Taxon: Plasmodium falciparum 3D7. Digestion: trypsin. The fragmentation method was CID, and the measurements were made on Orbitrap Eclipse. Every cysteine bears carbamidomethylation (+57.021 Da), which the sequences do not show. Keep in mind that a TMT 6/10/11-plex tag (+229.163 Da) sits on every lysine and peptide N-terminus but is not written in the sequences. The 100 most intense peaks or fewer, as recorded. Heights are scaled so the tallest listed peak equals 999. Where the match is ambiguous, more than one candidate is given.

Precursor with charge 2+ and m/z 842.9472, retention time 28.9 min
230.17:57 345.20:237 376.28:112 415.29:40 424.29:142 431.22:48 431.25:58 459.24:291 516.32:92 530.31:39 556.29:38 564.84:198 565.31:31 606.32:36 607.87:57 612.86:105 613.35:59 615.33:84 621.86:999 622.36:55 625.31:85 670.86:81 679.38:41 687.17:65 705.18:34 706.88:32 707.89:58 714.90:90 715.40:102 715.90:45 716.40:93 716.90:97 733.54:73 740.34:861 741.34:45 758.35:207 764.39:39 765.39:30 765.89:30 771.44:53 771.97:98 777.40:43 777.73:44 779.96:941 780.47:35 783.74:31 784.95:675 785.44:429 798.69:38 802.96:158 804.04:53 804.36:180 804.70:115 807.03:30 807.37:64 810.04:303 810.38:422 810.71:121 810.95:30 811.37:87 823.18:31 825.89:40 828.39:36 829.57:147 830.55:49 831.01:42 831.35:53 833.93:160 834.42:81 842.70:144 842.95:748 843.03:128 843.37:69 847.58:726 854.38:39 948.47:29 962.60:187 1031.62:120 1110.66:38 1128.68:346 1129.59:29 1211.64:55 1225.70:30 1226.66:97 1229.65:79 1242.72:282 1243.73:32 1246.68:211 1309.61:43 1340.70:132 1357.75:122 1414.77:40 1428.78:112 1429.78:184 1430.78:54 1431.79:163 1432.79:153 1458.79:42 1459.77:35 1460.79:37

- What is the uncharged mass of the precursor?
  Neutral mass: 1683.880 Da; formula: (m/z − 1.00728) × 2.

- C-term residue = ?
  K (lysine).

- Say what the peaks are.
  376.28 -> y(1) +K, 733.54 -> y(2) +K, 847.58 -> y(3) +N, 962.60 -> y(4) +D, 565.31 -> y(5)++ +S[Phospho], 1226.66 -> y(6) +P, 1340.70 -> y(7) +N, 670.86 -> y(7)++, 345.20 -> b(1) +D, 459.24 -> b(2) +N, 556.29 -> b(3) +P, 1309.61 -> b(7), 829.57 -> y(3)-H2O, 830.55 -> y(3)-NH3, 1031.62 -> y(5)-H3PO4, 516.32 -> y(5)-H3PO4++, 1128.68 -> y(6)-H3PO4, 564.84 -> y(6)-H3PO4++, 1242.72 -> y(7)-H3PO4, 621.86 -> y(7)-H3PO4++, 625.31 -> b(4)-H3PO4, 740.34 -> b(5)-H3PO4, 854.38 -> b(6)-H3PO4, 1211.64 -> b(7)-H3PO4, 606.32 -> b(7)-H3PO4++, 431.25 -> a(2), 842.95 -> precursor++, 230.17 -> tag ion, 622.36 -> y(7)-H3PO4++ isotope, 741.34 -> b(5)-H3PO4 isotope, 1243.73 -> y(7)-H3PO4 isotope

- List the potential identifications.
  DNPS[Phospho]DNKK
Confidence: 0.99

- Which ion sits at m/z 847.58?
  m/z: 847.58 | Ion: y(3) | Description: the last 3 residues (NKK), charge 1+

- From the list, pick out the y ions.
  y1, y2, y3, y4, y5, y6 and y7.

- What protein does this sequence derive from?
  GTPase-activating protein, putative (PF3D7_1405100, Q8IM43), residues 744 to 751.

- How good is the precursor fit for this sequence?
  Against the calculated m/z of 842.9474, the error is -0.2 ppm.